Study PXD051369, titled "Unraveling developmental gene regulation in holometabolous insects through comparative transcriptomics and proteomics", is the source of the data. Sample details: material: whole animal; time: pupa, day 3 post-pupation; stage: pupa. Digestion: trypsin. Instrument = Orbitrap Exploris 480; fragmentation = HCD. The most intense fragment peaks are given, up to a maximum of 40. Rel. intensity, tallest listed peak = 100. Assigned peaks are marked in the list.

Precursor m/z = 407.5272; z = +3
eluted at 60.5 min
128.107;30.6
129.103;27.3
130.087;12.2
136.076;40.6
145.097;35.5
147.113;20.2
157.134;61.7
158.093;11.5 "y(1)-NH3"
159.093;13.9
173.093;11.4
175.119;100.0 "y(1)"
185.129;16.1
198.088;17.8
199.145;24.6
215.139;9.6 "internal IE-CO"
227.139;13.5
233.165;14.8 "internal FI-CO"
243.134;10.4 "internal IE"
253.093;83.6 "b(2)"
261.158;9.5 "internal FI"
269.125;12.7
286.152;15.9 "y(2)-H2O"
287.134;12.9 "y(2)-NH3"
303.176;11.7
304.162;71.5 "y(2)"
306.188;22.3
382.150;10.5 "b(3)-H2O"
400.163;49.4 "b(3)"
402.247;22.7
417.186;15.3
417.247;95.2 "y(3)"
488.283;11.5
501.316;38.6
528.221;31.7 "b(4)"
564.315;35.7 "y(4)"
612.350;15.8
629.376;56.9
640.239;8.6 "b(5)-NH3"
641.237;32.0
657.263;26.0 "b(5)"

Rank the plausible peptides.
DHFQEFIER - 99%

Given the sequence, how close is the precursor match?
The theoretical value, m/z 407.5280, yields a relative error of -2.0 ppm.

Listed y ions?
y1, y2, y3 and y4.

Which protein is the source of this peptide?
Aminopeptidase (101743240, I3VR81), residues 864 to 872.